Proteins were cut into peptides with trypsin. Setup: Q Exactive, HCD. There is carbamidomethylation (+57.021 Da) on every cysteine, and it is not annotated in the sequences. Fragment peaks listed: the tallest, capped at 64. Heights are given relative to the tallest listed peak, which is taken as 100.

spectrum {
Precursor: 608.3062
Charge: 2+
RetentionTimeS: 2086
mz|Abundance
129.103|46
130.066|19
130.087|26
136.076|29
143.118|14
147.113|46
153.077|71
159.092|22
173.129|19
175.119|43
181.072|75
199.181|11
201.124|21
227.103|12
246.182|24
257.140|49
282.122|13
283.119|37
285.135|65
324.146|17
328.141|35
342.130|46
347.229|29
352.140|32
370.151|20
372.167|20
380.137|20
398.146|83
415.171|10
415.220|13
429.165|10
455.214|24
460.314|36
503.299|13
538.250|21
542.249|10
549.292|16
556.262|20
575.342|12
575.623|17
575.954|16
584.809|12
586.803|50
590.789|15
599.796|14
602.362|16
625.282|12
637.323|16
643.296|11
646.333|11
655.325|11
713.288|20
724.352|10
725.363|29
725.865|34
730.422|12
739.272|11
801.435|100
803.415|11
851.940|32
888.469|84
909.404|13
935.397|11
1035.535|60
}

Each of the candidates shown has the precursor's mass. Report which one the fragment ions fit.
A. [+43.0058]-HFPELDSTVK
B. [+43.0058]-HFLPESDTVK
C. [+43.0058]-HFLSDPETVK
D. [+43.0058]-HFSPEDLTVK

It is D, [+43.0058]-HFSPEDLTVK. Per candidate, the matched b and y ions number 8 for A, 8 for B, 8 for C and 11 for D.

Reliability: fairly confident, 90%
Fragment assignments:
- y1-H2O, 129.103
- y1-NH3, 130.087
- y1, 147.113
- a1, 153.077
- b1, 181.072
- y2, 246.182
- b2, 328.141
- int(PED), 342.130
- y3, 347.229
- b3, 415.171
- int(SPED), 429.165
- int(PEDL), 455.214
- y4, 460.314
- int(PEDLT), 556.262
- y5, 575.342
- precursor-NH3^2, 599.796
- y7, 801.435
- y8, 888.469
- y9, 1035.535